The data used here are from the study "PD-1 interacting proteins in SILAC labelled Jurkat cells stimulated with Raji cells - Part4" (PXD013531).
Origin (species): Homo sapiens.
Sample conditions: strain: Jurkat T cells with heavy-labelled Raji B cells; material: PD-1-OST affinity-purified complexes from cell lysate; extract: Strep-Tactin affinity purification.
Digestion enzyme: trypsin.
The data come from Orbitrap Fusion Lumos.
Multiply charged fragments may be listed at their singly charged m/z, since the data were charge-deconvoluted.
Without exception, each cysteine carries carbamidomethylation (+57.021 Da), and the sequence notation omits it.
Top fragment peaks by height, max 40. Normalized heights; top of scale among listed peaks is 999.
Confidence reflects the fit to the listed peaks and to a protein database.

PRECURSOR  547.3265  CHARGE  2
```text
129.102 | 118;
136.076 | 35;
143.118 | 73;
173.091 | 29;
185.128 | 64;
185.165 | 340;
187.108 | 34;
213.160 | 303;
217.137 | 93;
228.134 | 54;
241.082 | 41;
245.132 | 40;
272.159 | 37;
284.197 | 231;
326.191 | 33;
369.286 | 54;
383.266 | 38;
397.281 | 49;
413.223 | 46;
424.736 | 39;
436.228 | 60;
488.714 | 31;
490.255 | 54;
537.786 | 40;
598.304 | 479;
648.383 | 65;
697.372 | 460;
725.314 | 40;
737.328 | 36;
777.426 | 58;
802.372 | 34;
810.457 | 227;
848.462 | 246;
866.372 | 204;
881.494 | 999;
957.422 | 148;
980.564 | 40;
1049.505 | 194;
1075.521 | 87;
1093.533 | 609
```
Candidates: {"IVALVGQSGGGK(+8.01)": "99%"}
PTMs: a heavy SILAC label on K12
Formula: C41[13C]6H84N12[15N]2O15
Precursor mass error: +0.2 ppm
Intensity explained: 57%
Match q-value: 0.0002
Protein: Mitochondrial potassium channel ATP-binding subunit (ABCB8, Q9NUT2)
Precursor neutral mass: 1092.638 Da
Order not fixed by the main ion series: G6-Q7, G9-K12
Ion assignments:
881.494	y10
598.304	y7
697.372	y8
185.165	a2
213.160	b2
284.197	b3
810.457	y9
185.128	internal-AL
369.286	a4
397.281	b4
413.223	y5
980.564	y11
383.266	internal-VALV
326.191	y4